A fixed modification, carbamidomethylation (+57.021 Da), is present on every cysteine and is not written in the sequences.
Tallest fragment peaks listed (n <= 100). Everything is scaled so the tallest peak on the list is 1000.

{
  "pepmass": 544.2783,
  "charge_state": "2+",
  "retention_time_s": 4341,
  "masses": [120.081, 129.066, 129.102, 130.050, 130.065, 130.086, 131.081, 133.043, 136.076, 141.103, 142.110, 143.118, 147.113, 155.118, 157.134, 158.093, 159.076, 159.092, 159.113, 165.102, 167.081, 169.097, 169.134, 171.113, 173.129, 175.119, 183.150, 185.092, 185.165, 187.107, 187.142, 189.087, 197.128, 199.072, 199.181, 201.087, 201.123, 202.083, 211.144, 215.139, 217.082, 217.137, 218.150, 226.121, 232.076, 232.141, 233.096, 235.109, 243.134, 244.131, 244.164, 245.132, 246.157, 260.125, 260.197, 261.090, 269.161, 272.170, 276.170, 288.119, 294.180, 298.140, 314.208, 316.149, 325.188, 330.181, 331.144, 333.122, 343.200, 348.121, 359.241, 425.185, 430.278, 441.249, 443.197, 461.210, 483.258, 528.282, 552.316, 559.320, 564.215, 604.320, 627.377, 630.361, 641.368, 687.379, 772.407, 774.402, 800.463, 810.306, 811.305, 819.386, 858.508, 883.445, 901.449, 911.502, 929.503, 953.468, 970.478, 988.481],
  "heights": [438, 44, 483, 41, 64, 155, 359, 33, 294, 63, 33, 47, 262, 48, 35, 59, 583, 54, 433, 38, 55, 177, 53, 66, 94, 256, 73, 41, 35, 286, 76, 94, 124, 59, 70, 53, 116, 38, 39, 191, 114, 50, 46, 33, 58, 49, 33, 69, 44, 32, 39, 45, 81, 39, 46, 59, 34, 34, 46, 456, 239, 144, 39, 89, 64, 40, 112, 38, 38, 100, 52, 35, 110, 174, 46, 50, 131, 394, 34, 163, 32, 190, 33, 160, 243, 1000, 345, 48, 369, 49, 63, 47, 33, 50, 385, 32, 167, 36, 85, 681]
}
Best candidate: VSEMISFFK (99%)
Mods: none; Formula: C51H78N10O14S; Calculated monoisotopic mass: 1086.5420 Da; Mass error: +0.1 ppm; Source protein: C3/C5 convertase (si:ch1073-280e3.1, A0A8C4IF69); Observed mass: 1086.542 Da; Stretches of unproven order: none
Peak identities:
y(1) 147.113
y(2) 294.180
y(3) 441.249
y(4) 528.282
y(5) 641.368
y(6) 772.407
y(7) 901.449
y(8) 988.481
b(2) 187.107
b(3) 316.149
y(1)-H2O 129.102
y(1)-NH3 130.086
y(2)-H2O 276.170
y(7)-H2O 883.445
y(8)-H2O 970.478
b(2)-H2O 169.097
b(3)-H2O 298.140
a(2) 159.113
SEM internal 348.121
SEMI internal 461.210
Imm-F 120.081
Another precursor seems to contribute: SAEIGAEALAR/2 at m/z 544.29, with b(2) 159.076, y(1) 175.119, y(2) 246.157, b(3) 288.119, y(3) 359.241, y(4) 430.278, y(5) 559.320, y(6) 630.361, y(7) 687.379, y(8) 800.463, y(9) 929.503

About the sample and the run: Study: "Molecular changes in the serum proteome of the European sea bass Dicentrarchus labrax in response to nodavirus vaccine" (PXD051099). This sample is of Dicentrarchus labrax origin. Conditions of this sample: material: blood serum. The peptides result from digestion with trypsin. These spectra were measured on Orbitrap Exploris 480.